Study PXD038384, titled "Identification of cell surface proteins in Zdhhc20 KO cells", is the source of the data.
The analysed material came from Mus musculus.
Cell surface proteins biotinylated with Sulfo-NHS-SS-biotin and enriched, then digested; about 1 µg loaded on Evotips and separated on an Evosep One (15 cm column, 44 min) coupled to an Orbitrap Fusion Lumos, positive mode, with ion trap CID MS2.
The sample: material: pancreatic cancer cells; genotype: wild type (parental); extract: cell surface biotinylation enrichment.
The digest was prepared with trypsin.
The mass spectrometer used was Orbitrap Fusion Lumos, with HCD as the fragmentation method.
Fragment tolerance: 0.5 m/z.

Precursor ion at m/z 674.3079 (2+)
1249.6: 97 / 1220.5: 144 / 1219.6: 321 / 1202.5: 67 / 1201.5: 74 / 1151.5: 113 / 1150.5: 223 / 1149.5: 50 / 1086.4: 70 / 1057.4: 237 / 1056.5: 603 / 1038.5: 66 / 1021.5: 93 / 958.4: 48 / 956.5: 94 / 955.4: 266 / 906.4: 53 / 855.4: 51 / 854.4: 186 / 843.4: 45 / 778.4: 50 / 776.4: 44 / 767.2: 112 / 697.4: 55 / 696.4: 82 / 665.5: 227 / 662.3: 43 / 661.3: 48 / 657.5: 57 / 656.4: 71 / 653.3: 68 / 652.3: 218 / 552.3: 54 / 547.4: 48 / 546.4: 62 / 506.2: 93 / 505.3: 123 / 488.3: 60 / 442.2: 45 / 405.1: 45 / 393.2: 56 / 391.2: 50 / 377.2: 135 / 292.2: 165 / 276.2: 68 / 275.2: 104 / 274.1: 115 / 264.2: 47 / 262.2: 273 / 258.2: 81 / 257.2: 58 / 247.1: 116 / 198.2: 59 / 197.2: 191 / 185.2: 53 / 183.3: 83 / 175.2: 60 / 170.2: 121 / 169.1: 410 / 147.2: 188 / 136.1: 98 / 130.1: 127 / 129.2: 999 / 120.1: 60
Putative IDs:
#1 KYTTSDFQDDK (prob. 0.99)
Modifications: none; Formula: C58H86N14O23; Intensity explained: 62%; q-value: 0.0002; From protein: Calcium-activated chloride channel regulator 3A-1 (Clca3a1, Q9QX15); Location: 539-549; Species: Mus musculus; Stretches of unproven order: none
Assigned peaks:
ion	m/z
imm F	120.1
y1-H2O	129.2
imm Y	136.1
y1	147.2
y2	262.2
a2	264.2
b2-H2O	274.1
b2	292.2
y3	377.2
b3	393.2
y4-NH3	488.3
y4	505.3
y5	652.3
y5 isotope	653.3
parent-H2O(2+)	665.5
b6	696.4
y6	767.2
b7	843.4
y7	854.4
y7 isotope	855.4
y8	955.4
y8 isotope	956.5
y9-H2O	1038.5
y9	1056.5
y9 isotope	1057.4
b9	1086.4
y10	1219.6
y10 isotope	1220.5